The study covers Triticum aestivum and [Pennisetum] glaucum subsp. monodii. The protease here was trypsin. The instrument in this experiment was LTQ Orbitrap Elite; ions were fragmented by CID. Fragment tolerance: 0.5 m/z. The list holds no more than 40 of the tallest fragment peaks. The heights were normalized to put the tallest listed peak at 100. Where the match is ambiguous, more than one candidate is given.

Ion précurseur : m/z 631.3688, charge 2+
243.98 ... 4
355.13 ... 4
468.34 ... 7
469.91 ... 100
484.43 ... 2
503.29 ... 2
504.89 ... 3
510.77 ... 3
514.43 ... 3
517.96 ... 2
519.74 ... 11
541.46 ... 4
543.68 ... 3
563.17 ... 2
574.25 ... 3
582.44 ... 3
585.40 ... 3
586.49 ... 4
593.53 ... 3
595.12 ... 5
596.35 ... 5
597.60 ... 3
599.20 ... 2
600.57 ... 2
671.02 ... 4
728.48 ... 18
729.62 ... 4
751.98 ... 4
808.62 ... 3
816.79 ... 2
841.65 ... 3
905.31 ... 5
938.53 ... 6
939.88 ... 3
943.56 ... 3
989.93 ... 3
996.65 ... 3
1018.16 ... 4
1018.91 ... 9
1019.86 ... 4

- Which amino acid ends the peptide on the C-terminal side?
  K = lysine.

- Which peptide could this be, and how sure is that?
  [Gln->pyro-Glu]-QLVPLGQWLPK, 99%

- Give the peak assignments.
  243.98 [y2+]; 728.48 [y6+]; 938.53 [y8+]; 469.91 [y8++]; 519.74 [y9++]; 1018.91 [b9+]; 574.25 [b6-NH3+]; 729.62 [y6+ 13C]; 1019.86 [b9+ 13C]

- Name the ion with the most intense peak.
  That's y8++ at m/z 469.91, in other words the last 8 residues (PLGQWLPK), charge 2+.

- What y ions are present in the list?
  y2, y6, y8 and y9.

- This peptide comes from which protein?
  Uncharacterized protein (LOC123137002, A0A3B6PKM9, Triticum aestivum), residues 61 to 71; it is shared, with other genes numbering 3.

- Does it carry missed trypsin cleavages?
  There are none.